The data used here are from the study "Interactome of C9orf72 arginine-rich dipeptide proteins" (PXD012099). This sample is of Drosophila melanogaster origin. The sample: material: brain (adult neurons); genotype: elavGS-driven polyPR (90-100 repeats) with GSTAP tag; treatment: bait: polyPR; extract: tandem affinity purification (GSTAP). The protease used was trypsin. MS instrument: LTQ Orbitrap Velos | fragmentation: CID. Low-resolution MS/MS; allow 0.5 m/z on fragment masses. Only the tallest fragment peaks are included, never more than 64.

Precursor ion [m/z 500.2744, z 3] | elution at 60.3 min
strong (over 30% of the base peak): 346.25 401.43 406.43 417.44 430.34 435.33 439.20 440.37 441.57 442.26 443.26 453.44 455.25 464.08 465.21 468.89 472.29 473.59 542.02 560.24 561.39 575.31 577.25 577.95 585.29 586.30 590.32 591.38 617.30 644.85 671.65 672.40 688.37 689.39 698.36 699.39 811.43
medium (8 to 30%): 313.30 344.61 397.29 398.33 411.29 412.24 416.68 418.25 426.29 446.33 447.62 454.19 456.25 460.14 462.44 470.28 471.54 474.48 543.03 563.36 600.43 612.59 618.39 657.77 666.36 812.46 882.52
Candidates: {"IAAEEALLAEAAAQK": "99%"}
Mods: none; Formula: C65H111N17O23; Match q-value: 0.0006; Protein: Uncharacterized protein CG45076 (CG45076, C0HK92); Residues: 378-392
Assignments:
698.36,b7+
617.30,y6+
688.37,y7+
542.02,b11++
811.43,b8+
406.43,b8++
401.43,y8++
699.39,b7+ iso1
577.25,b12++
689.39,y7+ iso1
585.29,b6+
346.25,y3+
618.39,y6+ iso1
344.61,y7++
812.46,b8+ iso1
657.77,y13++
882.52,b9+
470.28,y5-H2O+
397.29,b8-H2O++